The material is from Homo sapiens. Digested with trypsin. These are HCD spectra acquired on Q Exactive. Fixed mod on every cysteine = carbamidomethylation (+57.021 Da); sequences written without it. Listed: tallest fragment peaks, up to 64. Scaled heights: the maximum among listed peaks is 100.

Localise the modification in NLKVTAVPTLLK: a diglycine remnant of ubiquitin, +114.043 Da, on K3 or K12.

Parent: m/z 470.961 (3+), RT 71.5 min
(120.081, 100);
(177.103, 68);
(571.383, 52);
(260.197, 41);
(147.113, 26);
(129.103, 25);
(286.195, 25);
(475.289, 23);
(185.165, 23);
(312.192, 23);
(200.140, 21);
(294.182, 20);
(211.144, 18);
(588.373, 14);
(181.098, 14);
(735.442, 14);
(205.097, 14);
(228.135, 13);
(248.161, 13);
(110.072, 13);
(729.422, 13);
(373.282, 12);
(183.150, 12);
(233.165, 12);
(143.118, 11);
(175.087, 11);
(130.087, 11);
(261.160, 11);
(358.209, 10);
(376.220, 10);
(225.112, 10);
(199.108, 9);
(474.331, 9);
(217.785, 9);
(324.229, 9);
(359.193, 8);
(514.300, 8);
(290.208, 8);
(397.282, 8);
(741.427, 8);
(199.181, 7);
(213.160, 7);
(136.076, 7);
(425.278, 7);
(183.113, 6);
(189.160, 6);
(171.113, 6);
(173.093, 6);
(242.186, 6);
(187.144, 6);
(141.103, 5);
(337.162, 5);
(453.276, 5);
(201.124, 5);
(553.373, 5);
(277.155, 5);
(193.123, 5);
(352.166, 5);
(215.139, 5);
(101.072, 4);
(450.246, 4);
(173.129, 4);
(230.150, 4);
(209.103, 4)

Answer: K3 (NLK[GG]VTAVPTLLK). Take y1 at 147.113, y2 at 260.197 and y5 at 571.383: this evidence fits K3 and not K12.

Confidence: very high
Peaks accounted for: 571.383 is y5, 260.197 is y2, 147.113 is y1, 129.103 is y1-18, 286.195 is y5(2+), 312.192 is internal PTL, 200.140 is a2, 294.182 is internal PTL-18, 228.135 is b2, 373.282 is y3, 130.087 is y1-17, 474.331 is y4, 514.300 is internal K[GG]VTA, 741.427 is b6, 425.278 is internal PTLL, 242.186 is y2-18, 187.144 is y3(2+), 553.373 is y5-18
Likely interfering peptide: GFFLVQTK/2 at m/z 470.27, with 205.097 is b2, 248.161 is y2, 352.166 is b3, 376.220 is y3, 475.289 is y4, 588.373 is y5, 735.442 is y6